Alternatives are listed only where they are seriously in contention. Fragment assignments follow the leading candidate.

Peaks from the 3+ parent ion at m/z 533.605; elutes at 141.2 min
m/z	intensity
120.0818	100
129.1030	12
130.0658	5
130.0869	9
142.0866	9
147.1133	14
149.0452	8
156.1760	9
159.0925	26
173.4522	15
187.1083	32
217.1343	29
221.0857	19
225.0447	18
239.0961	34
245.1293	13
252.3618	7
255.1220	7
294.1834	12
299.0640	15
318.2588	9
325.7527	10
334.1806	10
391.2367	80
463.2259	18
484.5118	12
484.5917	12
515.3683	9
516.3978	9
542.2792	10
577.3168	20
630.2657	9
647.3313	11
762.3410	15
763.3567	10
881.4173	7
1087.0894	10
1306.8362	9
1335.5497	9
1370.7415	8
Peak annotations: {"147.11": "y1 +K", "294.18": "y2 +F", "391.24": "y3 +P", "577.32": "y4 +W", "334.18": "b2 +FK(cm)", "463.23": "b3 +E", "762.34": "b6 +ANN", "129.10": "y1-18", "130.09": "y1-17", "217.13": "internal PF-28", "245.13": "internal PF", "120.08": "imm(F)", "159.09": "imm(W)"}
Sequence: FK(cm)EANNFLWPFK
Chance of being right: 75%
Not ruled out: something else (prob. 25%)
Measured neutral mass: 1597.793 Da

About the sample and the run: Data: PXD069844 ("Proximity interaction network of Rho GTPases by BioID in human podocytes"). Derived from Homo sapiens. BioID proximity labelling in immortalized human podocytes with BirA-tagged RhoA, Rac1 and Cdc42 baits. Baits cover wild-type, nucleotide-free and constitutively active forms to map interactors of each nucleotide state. Protease: trypsin. MS/MS acquired on Orbitrap Fusion.